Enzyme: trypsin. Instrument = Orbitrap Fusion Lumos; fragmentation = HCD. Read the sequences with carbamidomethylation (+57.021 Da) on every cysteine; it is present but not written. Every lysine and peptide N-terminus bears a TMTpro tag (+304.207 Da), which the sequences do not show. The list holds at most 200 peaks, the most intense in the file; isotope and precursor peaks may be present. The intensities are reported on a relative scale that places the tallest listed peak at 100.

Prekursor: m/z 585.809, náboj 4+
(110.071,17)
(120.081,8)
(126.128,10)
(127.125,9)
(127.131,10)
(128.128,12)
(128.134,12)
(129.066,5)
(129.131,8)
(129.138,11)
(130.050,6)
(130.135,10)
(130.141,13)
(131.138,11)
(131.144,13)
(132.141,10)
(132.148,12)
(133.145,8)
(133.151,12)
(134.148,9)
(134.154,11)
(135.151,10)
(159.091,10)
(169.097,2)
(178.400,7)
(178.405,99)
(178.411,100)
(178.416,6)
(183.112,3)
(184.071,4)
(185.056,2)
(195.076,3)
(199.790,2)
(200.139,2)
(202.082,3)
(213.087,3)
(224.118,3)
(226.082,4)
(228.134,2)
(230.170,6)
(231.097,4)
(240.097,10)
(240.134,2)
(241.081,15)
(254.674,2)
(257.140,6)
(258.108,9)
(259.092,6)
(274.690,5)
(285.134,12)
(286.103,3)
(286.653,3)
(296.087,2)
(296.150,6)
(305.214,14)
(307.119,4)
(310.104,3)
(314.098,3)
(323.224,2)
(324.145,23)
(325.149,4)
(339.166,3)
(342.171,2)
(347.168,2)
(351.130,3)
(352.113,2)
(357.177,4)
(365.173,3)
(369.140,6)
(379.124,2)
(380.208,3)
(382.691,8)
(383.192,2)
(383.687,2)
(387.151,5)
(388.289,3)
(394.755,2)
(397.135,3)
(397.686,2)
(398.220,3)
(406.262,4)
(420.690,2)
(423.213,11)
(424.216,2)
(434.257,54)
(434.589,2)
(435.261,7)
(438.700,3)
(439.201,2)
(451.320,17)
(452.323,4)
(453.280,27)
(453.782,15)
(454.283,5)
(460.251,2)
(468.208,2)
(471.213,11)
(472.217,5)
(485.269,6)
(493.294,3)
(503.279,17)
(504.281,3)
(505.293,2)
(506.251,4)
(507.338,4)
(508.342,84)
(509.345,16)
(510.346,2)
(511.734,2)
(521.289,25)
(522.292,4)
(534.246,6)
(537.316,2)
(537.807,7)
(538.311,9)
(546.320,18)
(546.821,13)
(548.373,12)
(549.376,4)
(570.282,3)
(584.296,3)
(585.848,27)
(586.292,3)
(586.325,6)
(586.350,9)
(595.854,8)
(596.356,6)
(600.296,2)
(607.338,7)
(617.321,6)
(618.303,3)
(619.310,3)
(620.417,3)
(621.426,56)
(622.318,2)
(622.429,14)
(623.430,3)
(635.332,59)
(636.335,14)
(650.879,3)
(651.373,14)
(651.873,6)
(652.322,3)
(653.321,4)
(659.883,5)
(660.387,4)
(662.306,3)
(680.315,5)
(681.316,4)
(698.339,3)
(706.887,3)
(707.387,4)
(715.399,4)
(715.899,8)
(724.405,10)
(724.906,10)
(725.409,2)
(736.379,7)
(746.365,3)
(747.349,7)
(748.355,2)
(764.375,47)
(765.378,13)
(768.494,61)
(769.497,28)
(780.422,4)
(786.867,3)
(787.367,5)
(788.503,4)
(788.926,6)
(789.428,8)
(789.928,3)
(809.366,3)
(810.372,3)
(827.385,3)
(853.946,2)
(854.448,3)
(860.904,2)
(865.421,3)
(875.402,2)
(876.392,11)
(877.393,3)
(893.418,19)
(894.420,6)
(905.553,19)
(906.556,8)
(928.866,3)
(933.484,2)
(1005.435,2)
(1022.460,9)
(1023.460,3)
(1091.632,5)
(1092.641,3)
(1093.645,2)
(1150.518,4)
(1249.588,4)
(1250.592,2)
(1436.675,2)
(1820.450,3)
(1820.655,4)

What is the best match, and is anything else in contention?
* ESNEEEQVWHFLGK 99%

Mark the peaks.
110.071 immonium H; 120.081 immonium F; 126.128 tag reporter; 127.125 tag reporter; 127.131 tag reporter; 128.128 tag reporter; 128.134 tag reporter; 129.131 tag reporter; 129.138 tag reporter; 130.135 tag reporter; 130.141 tag reporter; 131.138 tag reporter; 131.144 tag reporter; 132.141 tag reporter; 132.148 tag reporter; 133.145 tag reporter; 133.151 tag reporter; 134.148 tag reporter; 134.154 tag reporter; 135.151 tag reporter; 159.091 immonium W; 184.071 int(SN-H2O); 200.139 int(QV-CO); 202.082 int(SN); 228.134 int(QV); 231.097 int(EE-CO); 240.097 int(EQ-H2O); 241.081 int(EE-H2O); 254.674 y2++; 257.140 int(HF-CO); 258.108 int(EQ); 259.092 int(EE); 285.134 int(HF); 296.150 int(WH-CO); 305.214 intact tag; 324.145 int(WH); 325.149 int(WH) iso1; 339.166 int(EQV-H2O); 357.177 int(EQV); 369.140 int(EEQ-H2O); 387.151 int(EEQ); 398.220 int(HFL); 406.262 a1+; 423.213 int(VWH); 424.216 int(VWH) iso1; 434.257 b1+; 435.261 b1+ iso1; 451.320 y1+; 452.323 y1+ iso1; 453.280 y5++; 453.782 y5++ iso1; 454.283 y5++ iso2; 471.213 int(WHF); 472.217 int(WHF) iso1; 493.294 a2+; 503.279 b2-H2O+; 504.281 b2-H2O+ iso1; 508.342 y2+; 509.345 y2+ iso1; 510.346 y2+ iso2; 521.289 b2+; 522.292 b2+ iso1; 537.807 y6-NH3++; 538.311 y6-NH3++ iso1; 546.320 y6++; 546.821 y6++ iso1; 570.282 int(VWHF); 584.296 int(WHFL); 595.854 y7++; 596.356 y7++ iso1; 607.338 a3+; 617.321 b3-H2O+; 618.303 b3-NH3+; 621.426 y3+; 622.429 y3+ iso1; 623.430 y3+ iso2; 635.332 b3+; 636.335 b3+ iso1; 651.373 y8-NH3++; 651.873 y8-NH3++ iso1; 659.883 y8++; 660.387 y8++ iso1; 715.399 y9-H2O++; 724.405 y9++; 724.906 y9++ iso1; 725.409 y9++ iso2; 736.379 a4+; 746.365 b4-H2O+; 747.349 b4-NH3+; 748.355 b4-NH3+ iso1; 764.375 b4+; 765.378 b4+ iso1; 768.494 y4+; 769.497 y4+ iso1; 786.867 b10++; 787.367 b10++ iso1; 788.926 y10++; 789.428 y10++ iso1; 789.928 y10++ iso2; 865.421 a5+; 875.402 b5-H2O+; 876.392 b5-NH3+; 877.393 b5-NH3+ iso1; 893.418 b5+; 894.420 b5+ iso1; 905.553 y5+; 906.556 y5+ iso1; 1005.435 b6-NH3+; 1022.460 b6+; 1023.460 b6+ iso1; 1091.632 y6+; 1092.641 y6+ iso1; 1093.645 y6+ iso2; 1150.518 b7+; 1249.588 b8+; 1250.592 b8+ iso1

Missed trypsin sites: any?
Zero.

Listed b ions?
b1, b2, b3, b4, b5, b6, b7, b8 and b10.